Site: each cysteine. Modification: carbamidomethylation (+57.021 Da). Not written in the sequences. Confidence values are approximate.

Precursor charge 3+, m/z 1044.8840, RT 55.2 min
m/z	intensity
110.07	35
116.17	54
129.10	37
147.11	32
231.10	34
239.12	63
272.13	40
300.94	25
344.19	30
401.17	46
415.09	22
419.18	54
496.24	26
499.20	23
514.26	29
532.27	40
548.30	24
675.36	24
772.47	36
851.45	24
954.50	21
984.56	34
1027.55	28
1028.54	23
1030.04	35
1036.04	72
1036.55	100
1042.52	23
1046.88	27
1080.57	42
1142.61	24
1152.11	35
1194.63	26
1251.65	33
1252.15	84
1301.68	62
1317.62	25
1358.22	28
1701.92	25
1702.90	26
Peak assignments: imm. H at 110.07, y1-H2O at 129.10, y1 at 147.11, b3-H2O at 272.13, int TEL at 344.19, b4-H2O at 401.17, b4 at 419.18, b5-H2O at 514.26, b5 at 532.27, y9-NH3++ at 548.30, y5 at 675.36, y14++ at 851.45, y8 at 984.56, y22++ at 1251.65, y22++ isotope at 1252.15, y14 at 1701.92
Candidates:
#1 STTELVDDLTGNGKPLYTDQPIVHDYLK, 60%
Precursor neutral mass: 3131.630 Da

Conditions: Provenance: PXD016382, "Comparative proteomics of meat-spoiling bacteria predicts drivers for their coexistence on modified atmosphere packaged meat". Sample details: material: bacterial cells; medium: meat simulation medium; time: exponential growth phase. The proteins underwent trypsin digestion. Instrument used: Q Exactive HF-X. Fragmentation used: HCD.